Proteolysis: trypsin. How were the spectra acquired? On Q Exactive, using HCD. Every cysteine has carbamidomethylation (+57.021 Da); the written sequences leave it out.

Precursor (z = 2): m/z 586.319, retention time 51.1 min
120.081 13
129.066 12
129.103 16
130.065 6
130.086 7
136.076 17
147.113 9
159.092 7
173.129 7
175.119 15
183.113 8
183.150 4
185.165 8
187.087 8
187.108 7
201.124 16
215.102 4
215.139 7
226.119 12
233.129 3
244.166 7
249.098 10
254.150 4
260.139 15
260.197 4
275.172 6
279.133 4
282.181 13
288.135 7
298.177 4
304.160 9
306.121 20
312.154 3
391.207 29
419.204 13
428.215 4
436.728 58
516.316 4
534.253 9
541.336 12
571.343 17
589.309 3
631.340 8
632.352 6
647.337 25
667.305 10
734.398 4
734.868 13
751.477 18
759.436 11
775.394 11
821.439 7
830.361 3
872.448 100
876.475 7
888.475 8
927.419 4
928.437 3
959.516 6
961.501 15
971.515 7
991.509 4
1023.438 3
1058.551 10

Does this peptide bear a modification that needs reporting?
None.

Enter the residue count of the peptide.
10 amino acid residues.

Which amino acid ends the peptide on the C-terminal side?
Arginine, i.e. R.

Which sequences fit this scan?
ISVPQLTEER [secure]

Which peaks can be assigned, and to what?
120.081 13 unknown
129.066 12 unknown
129.103 16 unknown
130.065 6 unknown
130.086 7 unknown
136.076 17 unknown
147.113 9 unknown
159.092 7 unknown
173.129 7 a2
175.119 15 y1
183.113 8 b2-H2O
183.150 4 unknown
185.165 8 unknown
187.087 8 unknown
187.108 7 int SV
201.124 16 b2
215.102 4 unknown
215.139 7 int LT
226.119 12 int PQ
233.129 3 unknown
244.166 7 unknown
249.098 10 unknown
254.150 4 unknown
260.139 15 unknown
260.197 4 unknown
275.172 6 unknown
279.133 4 unknown
282.181 13 b3-H2O
288.135 7 unknown
298.177 4 unknown
304.160 9 y2
306.121 20 unknown
312.154 3 unknown
391.207 29 unknown
419.204 13 unknown
428.215 4 y7-NH3++
436.728 58 y7++
516.316 4 unknown
534.253 9 y4
541.336 12 unknown
571.343 17 unknown
589.309 3 unknown
631.340 8 unknown
632.352 6 unknown
647.337 25 y5
667.305 10 unknown
734.398 4 unknown
734.868 13 unknown
751.477 18 unknown
759.436 11 unknown
775.394 11 y6
821.439 7 unknown
830.361 3 unknown
872.448 100 y7
876.475 7 unknown
888.475 8 unknown
927.419 4 unknown
928.437 3 unknown
959.516 6 unknown
961.501 15 unknown
971.515 7 y8
991.509 4 unknown
1023.438 3 unknown
1058.551 10 y9

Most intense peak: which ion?
The identity of the m/z 872.448 peak is y7: the last 7 residues (PQLTEER), charge 1+.